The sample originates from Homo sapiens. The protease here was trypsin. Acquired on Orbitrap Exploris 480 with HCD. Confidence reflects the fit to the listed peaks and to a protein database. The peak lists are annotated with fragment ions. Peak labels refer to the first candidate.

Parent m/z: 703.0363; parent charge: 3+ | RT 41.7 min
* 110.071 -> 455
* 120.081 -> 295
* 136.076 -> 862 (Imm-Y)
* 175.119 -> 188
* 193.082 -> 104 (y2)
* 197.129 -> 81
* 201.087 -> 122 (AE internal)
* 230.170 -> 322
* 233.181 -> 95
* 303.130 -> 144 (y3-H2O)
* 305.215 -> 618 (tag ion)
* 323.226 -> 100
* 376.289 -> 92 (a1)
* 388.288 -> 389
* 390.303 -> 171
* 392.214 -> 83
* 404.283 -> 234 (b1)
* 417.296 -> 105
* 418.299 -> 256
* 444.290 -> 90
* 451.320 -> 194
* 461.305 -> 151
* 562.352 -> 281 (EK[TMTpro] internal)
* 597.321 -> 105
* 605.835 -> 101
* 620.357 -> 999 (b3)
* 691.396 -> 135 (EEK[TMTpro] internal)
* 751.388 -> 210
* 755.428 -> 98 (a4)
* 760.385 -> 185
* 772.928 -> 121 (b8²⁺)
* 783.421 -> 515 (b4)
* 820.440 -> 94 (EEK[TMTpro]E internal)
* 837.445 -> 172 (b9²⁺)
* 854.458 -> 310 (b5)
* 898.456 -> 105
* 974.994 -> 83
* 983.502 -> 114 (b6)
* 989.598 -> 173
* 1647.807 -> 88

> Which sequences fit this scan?
[TMTpro]-VTDYAEEK[TMTpro]EIQSS (0.99)

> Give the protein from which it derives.
Huntingtin-interacting protein K (HYPK, Q9NX55), residues 38 to 50.

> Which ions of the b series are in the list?
b1, b3, b4, b5, b6, b8 and b9.